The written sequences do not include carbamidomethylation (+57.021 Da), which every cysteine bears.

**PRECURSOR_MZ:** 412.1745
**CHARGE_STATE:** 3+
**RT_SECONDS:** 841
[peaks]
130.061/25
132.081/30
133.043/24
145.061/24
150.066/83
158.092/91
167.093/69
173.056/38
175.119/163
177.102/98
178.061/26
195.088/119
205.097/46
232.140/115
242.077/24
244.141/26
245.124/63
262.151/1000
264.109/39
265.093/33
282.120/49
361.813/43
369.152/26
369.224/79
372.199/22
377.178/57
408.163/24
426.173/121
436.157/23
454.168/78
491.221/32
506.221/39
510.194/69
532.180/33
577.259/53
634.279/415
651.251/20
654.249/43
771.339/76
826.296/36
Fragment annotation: int SG at 145.061 | y1-NH3 at 158.092 | int GH-CO at 167.093 | int GD at 173.056 | y1 at 175.119 | a2 at 177.102 | int GH at 195.088 | b2 at 205.097 | y2-H2O at 244.141 | y2-NH3 at 245.124 | y2 at 262.151 | int SGH-H2O at 264.109 | int SGH at 282.120 | y3 at 377.178 | y4 at 506.221 | y5 at 577.259 | y6 at 634.279 | y7 at 771.339
Call: FGDSGHGAEDSR (99%)
Elemental formula: C49H71N17O21; Theoretical neutral mass: 1233.5010 Da; Error: +0.5 ppm; Intensity explained: 71%; Species: Equus caballus; Observed mass: 1233.502 Da

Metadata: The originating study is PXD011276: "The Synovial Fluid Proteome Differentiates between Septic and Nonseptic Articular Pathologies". This one is from Equus caballus. Sample details: material: synovial fluid; health: healthy; collection: post mortem, abattoir; extract: ProteoMiner low-abundance protein enrichment, on-bead tryptic digest. The digestion used trypsin. MS instrument: Q Exactive.